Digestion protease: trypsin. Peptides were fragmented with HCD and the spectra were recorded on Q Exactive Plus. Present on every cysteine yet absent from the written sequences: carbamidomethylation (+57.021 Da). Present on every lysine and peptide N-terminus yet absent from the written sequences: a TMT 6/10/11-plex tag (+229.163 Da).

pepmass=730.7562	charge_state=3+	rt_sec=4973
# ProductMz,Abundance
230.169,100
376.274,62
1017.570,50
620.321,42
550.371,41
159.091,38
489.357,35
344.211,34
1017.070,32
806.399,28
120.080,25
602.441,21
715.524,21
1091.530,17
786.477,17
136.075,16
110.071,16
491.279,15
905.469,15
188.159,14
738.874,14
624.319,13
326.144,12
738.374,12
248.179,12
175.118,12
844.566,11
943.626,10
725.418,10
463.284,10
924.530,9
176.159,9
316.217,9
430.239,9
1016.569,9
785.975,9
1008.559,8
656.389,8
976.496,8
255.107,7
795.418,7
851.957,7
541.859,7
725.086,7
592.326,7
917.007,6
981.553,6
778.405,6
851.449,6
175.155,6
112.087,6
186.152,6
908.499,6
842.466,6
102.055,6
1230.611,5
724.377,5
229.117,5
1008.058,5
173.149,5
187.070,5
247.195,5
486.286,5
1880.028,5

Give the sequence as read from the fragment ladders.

The 3+ precursor ion, m/z 730.7562, has neutral mass 2189.247 Da.

y series, C-terminal residue first, counted from water plus a proton (19.018):
y1 376.274: +357.256 = K(+229.16)
y2 489.357: +113.083 = L/I
y3 602.441: +113.084 = L/I
y4 715.524: +113.083 = L/I
y5 844.566: +129.042 = E
y6 943.626: +99.060 = V
What remains between the final y ion and the whole peptide (MH+)? 1246.63 = residues left unassigned

b series, N-terminal end first, starting from the mass of a proton (1.007):
b1 344.211: +343.204 = N with the terminal +229.16
b2 491.279: +147.068 = F
b3 620.321: +129.042 = E
b4 806.399: +186.078 = W
b5 905.469: +99.070 = V
b6 976.496: +71.027 = A
b7 1091.530: +115.034 = D

The complement of y 943.626 lies 156.11 from b 1091.530: R

Record: peptide NFEWVADRVELLLK, matched; mass 2189.261 Da, calculated. Caveat: nothing in these steps tells L from I.

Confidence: 99%
Fragment annotation: immonium E at 102.055; immonium R-NH3 at 112.087; immonium F at 120.080; immonium W at 159.091; internal-AD at 187.070; internal-VE at 229.117; intact tag at 230.169; a1 at 316.217; b1 at 344.211; y1 at 376.274; a2 at 463.284; y2 at 489.357; b2 at 491.279; y7-NH3++ at 541.859; y7++ at 550.371; a3 at 592.326; y3 at 602.441; b3 at 620.321; b8++ at 624.319; y4 at 715.524; precursor-NH3+++ at 725.086; precursor-NH3+++ 13C at 725.418; b10++ at 738.374; b10++ 13C at 738.874; a4 at 778.405; y11++ at 785.975; b4 at 806.399; y5 at 844.566; b12++ at 851.449; b12++ 13C at 851.957; b5 at 905.469; y6 at 943.626; b6 at 976.496; b7 at 1091.530; b8-NH3 at 1230.611